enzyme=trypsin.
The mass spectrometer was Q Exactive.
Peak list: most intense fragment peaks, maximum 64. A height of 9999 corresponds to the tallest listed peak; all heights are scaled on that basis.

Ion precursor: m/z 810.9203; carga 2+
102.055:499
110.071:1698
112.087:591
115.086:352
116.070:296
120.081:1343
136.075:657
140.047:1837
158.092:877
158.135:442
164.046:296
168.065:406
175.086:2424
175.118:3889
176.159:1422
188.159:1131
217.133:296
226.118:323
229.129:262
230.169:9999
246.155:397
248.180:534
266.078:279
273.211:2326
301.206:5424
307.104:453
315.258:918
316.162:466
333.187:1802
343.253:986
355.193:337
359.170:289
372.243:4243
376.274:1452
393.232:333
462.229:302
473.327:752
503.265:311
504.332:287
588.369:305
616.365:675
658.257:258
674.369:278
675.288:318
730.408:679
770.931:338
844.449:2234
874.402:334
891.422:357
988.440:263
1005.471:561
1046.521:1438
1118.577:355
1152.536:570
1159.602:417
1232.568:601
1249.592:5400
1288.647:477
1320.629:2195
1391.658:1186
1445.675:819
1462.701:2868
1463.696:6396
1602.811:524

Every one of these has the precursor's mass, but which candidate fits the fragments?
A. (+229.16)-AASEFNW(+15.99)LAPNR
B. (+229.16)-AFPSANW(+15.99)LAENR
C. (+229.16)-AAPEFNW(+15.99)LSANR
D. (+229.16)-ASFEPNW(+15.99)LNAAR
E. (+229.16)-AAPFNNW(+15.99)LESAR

E, i.e. (+229.16)-AAPFNNW(+15.99)LESAR. Matches among the b and y ions: 5 for A, 3 for B, 6 for C, 4 for D and 17 for E.

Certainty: 90%
Peak assignments: imm(E) 102.055 | imm(R-NH3) 112.087 | imm(F) 120.081 | y1-NH3 158.092 | y1 175.118 | y2-NH3 229.129 | tag ion 230.169 | y2 246.155 | a1 273.211 | b1 301.206 | y3-NH3 316.162 | y3 333.187 | int PFN 359.170 | b2 372.243 | y4 462.229 | a4 588.369 | b4 616.365 | int PFNNW(+15.99) 675.288 | b5 730.408 | b6 844.449 | y7-NH3 874.402 | y7 891.422 | y8-NH3 988.440 | y8 1005.471 | b7 1046.521 | y9 1152.536 | b8 1159.602 | y10-NH3 1232.568 | y10 1249.592 | b9 1288.647 | y11 1320.629